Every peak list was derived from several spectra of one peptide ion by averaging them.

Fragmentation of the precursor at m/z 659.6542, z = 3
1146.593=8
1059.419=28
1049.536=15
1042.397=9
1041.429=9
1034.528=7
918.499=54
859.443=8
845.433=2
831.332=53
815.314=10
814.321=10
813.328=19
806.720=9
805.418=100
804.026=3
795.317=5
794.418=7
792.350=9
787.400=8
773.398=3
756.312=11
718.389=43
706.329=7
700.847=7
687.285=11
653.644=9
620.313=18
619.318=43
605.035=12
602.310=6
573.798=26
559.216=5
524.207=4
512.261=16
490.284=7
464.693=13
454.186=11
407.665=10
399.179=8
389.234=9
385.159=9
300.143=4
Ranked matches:
- GPTESSQSGPMLSVETIEK - 99%
PTMs: none | Elemental formula: C82H137N21O33S | Calculated monoisotopic mass: 1975.9408 Da | Bond coverage: 12 of 18 | Order taken from the database: G1-E4, I17-K19
Interpreted peaks:
1146.593=8 [y10]
1059.419=28 [b11]
1049.536=15 [y9]
1042.397=9 [b11-NH3]
1041.429=9 [b11-H2O]
1034.528=7 [unassigned]
918.499=54 [y8]
859.443=8 [unassigned]
845.433=2 [unassigned]
831.332=53 [b9]
815.314=10 [unassigned]
814.321=10 [b9-NH3]
813.328=19 [b9-H2O]
806.720=9 [unassigned]
805.418=100 [y7]
804.026=3 [unassigned]
795.317=5 [unassigned]
794.418=7 [unassigned]
792.350=9 [unassigned]
787.400=8 [y7-H2O]
773.398=3 [unassigned]
756.312=11 [b8-H2O]
718.389=43 [y6]
706.329=7 [unassigned]
700.847=7 [y13-H2O 2+]
687.285=11 [b7]
653.644=9 [parent-H2O 3+]
620.313=18 [y5 isotope]
619.318=43 [y5]
605.035=12 [unassigned]
602.310=6 [y11 2+]
573.798=26 [y10 2+]
559.216=5 [b6]
524.207=4 [unassigned]
512.261=16 [unassigned]
490.284=7 [y4]
464.693=13 [unassigned]
454.186=11 [b5-H2O]
407.665=10 [unassigned]
399.179=8 [unassigned]
389.234=9 [y3]
385.159=9 [b4]
300.143=4 [unassigned]

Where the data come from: The sample was prepared from Zea mays. Fragmentation mode: CID.